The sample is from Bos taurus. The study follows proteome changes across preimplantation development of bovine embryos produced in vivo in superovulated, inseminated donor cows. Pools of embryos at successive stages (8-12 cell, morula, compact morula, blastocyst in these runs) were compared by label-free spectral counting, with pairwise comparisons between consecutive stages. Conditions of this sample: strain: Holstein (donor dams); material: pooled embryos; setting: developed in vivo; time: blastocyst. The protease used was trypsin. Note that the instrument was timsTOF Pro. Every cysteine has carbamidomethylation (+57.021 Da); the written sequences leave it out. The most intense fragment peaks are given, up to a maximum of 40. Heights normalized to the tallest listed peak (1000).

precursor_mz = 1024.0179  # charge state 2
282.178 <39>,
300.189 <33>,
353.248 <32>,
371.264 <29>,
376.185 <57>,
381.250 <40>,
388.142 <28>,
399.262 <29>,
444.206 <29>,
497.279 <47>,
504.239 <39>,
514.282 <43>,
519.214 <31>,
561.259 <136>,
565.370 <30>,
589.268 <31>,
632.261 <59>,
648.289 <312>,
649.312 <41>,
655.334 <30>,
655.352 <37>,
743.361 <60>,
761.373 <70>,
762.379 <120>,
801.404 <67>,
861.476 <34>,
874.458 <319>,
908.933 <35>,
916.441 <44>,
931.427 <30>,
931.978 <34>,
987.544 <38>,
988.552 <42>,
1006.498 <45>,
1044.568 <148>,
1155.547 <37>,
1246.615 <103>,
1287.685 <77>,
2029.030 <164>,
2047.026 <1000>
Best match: VLSVDWTDSGLLLSGGADNK - firm
PTMs: none | Elemental formula: C89H143N23O32 | Monoisotopic mass: 2046.0269 Da | Mass error: -2.8 ppm | Explained intensity: 75% | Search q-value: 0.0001 | Protein's organism: Bos taurus | Measured neutral mass: 2046.021 Da | Stretches of unproven order: V1-S3, W6-T7, G16-A17, D18-K20
Identified fragments:
b3-H2O 282.18
b3 300.19
a4 371.26
y3 376.19
b4-H2O 381.25
b4 399.26
y5 504.24
b5 514.28
y6 561.26
y7 648.29
y8-H2O 743.36
y8 761.37
b7 801.40
y9 874.46
y18-H2O 2+ 908.93
b8 916.44
y10 987.54
y10 iso1 988.55
y11 1044.57
b11-H2O 1155.55
y13 1246.62
precursor 2047.03